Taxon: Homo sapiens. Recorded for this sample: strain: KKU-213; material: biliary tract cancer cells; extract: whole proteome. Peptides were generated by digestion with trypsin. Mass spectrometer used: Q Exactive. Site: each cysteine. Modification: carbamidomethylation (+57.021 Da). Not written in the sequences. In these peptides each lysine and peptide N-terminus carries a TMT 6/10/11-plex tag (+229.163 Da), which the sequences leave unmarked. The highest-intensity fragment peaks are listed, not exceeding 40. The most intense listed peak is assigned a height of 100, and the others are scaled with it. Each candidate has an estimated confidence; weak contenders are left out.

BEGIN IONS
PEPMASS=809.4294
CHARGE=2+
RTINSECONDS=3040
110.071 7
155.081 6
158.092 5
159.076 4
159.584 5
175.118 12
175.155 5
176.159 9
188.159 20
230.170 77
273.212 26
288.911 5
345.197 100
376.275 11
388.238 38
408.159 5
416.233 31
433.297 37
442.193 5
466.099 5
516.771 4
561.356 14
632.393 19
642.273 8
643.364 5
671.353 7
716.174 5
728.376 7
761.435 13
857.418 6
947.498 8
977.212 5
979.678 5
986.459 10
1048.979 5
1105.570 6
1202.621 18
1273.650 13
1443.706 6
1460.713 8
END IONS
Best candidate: DAPGTGEEAQGK, probability 99%
PTMs: only the fixed ones | Elemental formula: C62[13C]8H114N16[15N]2O25 | Share of listed intensity explained: 74% | Bond coverage: 10 of 11 | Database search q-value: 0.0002 | Protein match: Nesprin-2 (SYNE2, Q8WXH0) | Residues: 287-298 | Species: Homo sapiens | Order taken from the database: G4-T5
Assigned peaks: b1+ = 345.197; cleaved tag = 230.170; a2+ = 388.238; y2+ = 433.297; b2+ = 416.233; y4+ = 632.393; y10+ = 1202.621; y3+ = 561.356; y5+ = 761.435; y11+ = 1273.650; y1+ = 376.275; b8+ = 986.459; y7+ = 947.498; b6+ = 728.376; b5+ = 671.353; b7+ = 857.418; y9+ = 1105.570; int(PG) = 155.081; int(PGTGE) = 442.193; a5+ = 643.364; int(GT) = 159.076